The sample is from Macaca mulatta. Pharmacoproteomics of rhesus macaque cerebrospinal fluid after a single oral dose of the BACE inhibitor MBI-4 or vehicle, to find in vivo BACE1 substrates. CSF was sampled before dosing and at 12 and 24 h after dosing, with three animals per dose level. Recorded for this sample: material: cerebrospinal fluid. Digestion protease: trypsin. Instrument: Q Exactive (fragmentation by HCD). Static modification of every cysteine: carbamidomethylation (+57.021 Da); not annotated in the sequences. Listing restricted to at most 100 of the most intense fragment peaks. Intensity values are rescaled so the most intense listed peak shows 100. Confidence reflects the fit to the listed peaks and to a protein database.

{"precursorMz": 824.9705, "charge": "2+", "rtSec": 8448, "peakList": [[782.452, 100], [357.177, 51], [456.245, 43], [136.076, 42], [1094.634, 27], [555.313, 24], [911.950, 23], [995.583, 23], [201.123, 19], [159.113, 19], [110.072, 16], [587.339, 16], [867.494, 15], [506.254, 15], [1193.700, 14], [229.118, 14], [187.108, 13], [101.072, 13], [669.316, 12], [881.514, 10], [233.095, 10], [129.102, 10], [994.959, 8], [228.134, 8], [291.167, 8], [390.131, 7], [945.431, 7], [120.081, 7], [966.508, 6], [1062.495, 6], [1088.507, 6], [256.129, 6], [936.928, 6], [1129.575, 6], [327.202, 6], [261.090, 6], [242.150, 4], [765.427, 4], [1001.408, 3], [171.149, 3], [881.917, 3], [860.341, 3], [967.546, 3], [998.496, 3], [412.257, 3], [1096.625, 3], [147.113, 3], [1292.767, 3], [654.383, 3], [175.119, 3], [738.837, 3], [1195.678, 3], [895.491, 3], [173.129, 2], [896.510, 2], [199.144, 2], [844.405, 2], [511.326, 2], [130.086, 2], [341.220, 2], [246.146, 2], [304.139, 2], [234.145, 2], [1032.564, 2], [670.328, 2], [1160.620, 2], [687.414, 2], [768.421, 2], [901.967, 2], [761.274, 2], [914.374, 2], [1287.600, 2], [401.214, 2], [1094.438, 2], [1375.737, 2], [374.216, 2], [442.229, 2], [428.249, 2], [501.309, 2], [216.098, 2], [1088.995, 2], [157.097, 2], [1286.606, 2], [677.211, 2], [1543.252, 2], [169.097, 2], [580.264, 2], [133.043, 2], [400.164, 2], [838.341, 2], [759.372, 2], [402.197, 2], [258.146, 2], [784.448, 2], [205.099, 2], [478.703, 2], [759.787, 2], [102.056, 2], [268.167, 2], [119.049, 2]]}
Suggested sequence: DIQVVVNVPPTIQAR
Conf.: 0.99
Order not fixed by the main ion series: D1-I2, P9-I12, Q13-A14
Ion assignments: 101.072 imm(Q), 171.149 int. VV-CO, 175.119 y(1), 199.144 int. VV, 201.123 a(2), 228.134 int. QV, 229.118 b(2), 242.150 int. IQ, 327.202 int. QVV, 341.220 int. IQV, 357.177 b(3), 374.216 y(3), 412.257 int. VVVN, 428.249 a(4), 456.245 b(4), 555.313 b(5), 654.383 b(6), 765.427 y(7)-NH3, 768.421 b(7), 782.452 y(7), 867.494 b(8), 881.514 y(8), 1094.634 y(10), 1193.700 y(11), 1292.767 y(12)